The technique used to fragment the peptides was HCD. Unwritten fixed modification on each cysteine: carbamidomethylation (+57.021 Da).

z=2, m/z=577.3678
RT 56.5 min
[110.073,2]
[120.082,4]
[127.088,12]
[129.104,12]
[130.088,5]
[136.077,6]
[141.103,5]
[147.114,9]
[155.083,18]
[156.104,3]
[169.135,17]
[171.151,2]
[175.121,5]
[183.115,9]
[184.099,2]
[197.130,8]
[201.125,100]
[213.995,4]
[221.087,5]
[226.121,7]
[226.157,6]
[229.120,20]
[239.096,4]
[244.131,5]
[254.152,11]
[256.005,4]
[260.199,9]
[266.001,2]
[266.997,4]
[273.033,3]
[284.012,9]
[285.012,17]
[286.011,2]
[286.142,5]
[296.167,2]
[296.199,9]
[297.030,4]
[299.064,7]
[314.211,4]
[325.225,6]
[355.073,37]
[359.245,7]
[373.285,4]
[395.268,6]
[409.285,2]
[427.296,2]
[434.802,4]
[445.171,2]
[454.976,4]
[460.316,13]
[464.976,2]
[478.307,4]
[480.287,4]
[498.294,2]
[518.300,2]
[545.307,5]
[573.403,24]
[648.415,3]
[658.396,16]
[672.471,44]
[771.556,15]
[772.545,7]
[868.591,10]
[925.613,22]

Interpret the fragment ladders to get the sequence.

Precursor at m/z 577.3678 and 2+, hence neutral mass 1152.721 Da.

y ions, from the C-terminus, starting at water plus a proton (19.018):
y1 147.114: +128.096 = K
y2 260.199: +113.085 = L/I
y3 373.285: +113.086 = L/I
y4 460.316: +87.031 = S
y5 573.403: +113.087 = L/I
y6 672.471: +99.068 = V
y8 868.591: +196.120 = a gap consistent with P + V
y9 925.613: +57.022 = G
Difference between MH+ and the last y ion: 228.12 = a gap consistent with D + L/I, or E + V

b series, reading in from the N-terminus, initial value a proton (1.007):
b2 229.120: +228.113 = a gap consistent with D + L/I, or E + V, or M + P
b3 286.142: +57.022 = G

These singly charged ions give only part of the sequence: [228.113]G[196.120]VLSLLK. L = Leu or Ile.

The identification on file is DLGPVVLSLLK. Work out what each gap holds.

DL weighs 228.111, for the gap of 228.113.
PV weighs 196.121, for the gap of 196.120.
Calculated mass 1152.712 Da; observed 1152.721 Da.

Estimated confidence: very strong
Interpreted peaks: y1 147.11, y2 260.20, y3 373.29, y4 460.32, y5 573.40, y6 672.47, y8 868.59, y8²⁺ 434.80, y9 925.61, b2 229.12, b3 286.14, y1-H2O 129.10, y1-NH3 130.09, a2 201.13, internal GP-CO 127.09, internal GP 155.08, internal PV-CO 169.14, internal PV 197.13, internal GPV 254.15, internal PVV 296.20, internal LSL 314.21, internal PVVL 409.29, internal LSLL 427.30